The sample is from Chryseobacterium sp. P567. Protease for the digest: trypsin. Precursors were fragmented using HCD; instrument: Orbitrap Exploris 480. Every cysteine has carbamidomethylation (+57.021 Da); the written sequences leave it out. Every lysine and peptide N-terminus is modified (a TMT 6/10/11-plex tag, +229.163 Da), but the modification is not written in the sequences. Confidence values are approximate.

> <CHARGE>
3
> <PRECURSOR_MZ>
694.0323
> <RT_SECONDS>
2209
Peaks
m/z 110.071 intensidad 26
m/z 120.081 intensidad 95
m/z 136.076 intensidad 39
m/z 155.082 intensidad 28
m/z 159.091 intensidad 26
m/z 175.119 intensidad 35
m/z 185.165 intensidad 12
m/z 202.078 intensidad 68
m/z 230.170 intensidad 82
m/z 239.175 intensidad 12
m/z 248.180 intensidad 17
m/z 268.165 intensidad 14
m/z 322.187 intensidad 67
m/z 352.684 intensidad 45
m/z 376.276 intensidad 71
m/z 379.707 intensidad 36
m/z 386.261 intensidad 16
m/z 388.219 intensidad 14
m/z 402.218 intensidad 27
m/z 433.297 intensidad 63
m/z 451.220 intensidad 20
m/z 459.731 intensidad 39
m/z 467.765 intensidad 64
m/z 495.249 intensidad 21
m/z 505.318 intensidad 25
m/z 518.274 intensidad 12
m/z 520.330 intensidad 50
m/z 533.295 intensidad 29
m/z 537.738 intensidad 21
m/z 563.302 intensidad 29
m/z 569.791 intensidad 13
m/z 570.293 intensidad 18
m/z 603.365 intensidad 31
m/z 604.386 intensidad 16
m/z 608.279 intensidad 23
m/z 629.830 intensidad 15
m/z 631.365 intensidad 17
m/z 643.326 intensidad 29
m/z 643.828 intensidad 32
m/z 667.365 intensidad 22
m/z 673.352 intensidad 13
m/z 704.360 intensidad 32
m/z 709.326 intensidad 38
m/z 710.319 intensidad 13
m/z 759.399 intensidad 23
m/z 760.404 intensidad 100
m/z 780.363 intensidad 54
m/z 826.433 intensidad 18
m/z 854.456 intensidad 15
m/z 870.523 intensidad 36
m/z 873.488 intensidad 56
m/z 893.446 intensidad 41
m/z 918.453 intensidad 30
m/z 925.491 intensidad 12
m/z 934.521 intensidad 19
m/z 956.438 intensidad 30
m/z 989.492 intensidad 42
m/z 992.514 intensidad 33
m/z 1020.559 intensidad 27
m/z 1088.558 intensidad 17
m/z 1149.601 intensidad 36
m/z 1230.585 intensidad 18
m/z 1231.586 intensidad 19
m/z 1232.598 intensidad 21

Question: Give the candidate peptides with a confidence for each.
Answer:
1. GVM[Oxidation]NGVDAVVIATGNDFR (0.90)

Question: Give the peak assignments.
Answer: 120.08 [F immonium], 175.12 [y1], 230.17 [intact tag], 322.19 [y2], 386.26 [b2], 533.30 [b3], 608.28 [y5], 704.36 [b5], 709.33 [y6], 780.36 [y7], 854.46 [b7-CH4SO], 893.45 [y8], 918.45 [b7], 925.49 [b8-CH4SO], 989.49 [b8], 992.51 [y9], 1088.56 [b9]